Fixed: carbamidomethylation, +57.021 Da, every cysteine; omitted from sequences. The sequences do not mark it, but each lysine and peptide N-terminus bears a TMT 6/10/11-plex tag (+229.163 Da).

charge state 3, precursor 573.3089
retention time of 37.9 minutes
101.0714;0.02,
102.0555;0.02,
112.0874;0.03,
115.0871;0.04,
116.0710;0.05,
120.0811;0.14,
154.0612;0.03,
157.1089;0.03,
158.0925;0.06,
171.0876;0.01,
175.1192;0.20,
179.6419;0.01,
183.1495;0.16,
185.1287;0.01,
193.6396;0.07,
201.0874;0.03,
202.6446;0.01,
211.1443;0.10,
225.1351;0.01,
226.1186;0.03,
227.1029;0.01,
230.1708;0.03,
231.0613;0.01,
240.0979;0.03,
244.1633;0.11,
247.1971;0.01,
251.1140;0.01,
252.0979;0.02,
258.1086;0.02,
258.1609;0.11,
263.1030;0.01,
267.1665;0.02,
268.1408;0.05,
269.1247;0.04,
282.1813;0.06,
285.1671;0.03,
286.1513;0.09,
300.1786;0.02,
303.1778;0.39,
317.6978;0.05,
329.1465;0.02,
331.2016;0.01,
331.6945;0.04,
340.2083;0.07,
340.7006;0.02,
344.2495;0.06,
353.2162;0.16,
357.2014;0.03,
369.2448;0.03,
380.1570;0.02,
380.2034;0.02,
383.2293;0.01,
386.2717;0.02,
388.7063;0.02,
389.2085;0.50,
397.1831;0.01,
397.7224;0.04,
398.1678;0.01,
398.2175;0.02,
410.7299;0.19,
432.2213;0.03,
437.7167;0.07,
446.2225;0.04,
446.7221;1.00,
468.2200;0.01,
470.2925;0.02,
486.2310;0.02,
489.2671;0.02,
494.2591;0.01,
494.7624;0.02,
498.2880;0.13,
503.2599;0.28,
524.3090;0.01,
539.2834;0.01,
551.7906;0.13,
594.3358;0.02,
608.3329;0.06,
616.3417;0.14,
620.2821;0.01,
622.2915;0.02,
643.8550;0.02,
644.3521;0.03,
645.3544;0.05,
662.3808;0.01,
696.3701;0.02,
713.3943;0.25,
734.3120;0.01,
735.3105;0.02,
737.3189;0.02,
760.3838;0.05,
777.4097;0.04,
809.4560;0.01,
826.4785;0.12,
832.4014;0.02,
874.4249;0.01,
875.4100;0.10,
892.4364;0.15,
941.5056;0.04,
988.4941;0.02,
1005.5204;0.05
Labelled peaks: y1 (175.1192), y2 (303.1778), y3 (432.2213), y4 (503.2599), y5 (616.3417), y6 (713.3943), y6^2 (357.2014), y7 (826.4785), y8 (941.5056), b1 (386.2717), b1^2 (193.6396), b2^2 (258.1609), b3 (662.3808), b3^2 (331.6945), b4 (777.4097), b4^2 (389.2085), b5 (892.4364), b5^2 (446.7221), b6 (1005.5204), b7^2 (551.7906), b8^2 (608.3329), b9^2 (643.8550), y1-H2O (157.1089), y1-NH3 (158.0925), y2-H2O (285.1671), y2-NH3 (286.1513), y4-NH3 (486.2310), y6-NH3 (696.3701), y7-NH3 (809.4560), b2-NH3 (498.2880), b3-NH3 (645.3544), b4-NH3 (760.3838), b4-H2O^2 (380.2034), b5-H2O (874.4249), b5-NH3 (875.4100), b5-H2O^2 (437.7167), b6-NH3 (988.4941), b6-H2O^2 (494.2591), internal LP-CO (183.1495), internal LA (185.1287), internal AE (201.0874), internal LP (211.1443), internal DD (231.0613), internal EQ-H2O (240.0979), internal EQ (258.1086), internal FD (263.1030), internal PLA (282.1813), internal AEQ (329.1465), internal PLAEQ (539.2834), Imm-Q (101.0714), Imm-E (102.0555), Imm-R-NH3 (112.0874), Imm-F (120.0811), cleaved tag (230.1708), b6-H2O^2 M+1 (494.7624), b9^2 M+1 (644.3521)
Possible identities:
- REFDDLPLAEQR | 99%
Calculated monoisotopic mass: 1716.8998 Da
Precursor mass error: +3.0 ppm
Bonds covered: 11 of 11
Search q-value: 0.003
Protein: Sarcoplasmic/endoplasmic reticulum calcium ATPase 1 (Atp2a1, Q8R429)
Residues: 656-667
Order not fixed by the main ion series: none

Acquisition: Taxonomy: Mus musculus. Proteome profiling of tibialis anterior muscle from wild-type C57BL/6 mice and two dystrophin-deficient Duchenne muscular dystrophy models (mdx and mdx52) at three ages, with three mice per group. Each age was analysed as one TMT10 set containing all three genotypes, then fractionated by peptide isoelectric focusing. Recorded for this sample: strain: C57BL/6 background; material: tibialis anterior muscle; health: mixed: healthy and Duchenne muscular dystrophy models; time: 80 weeks of age; multiplexed genotypes: wild type, mdx, mdx52 (3 mice each); fraction: IEF fraction 34. Protease: trypsin. Fragment spectra were generated by HCD and measured on Q Exactive.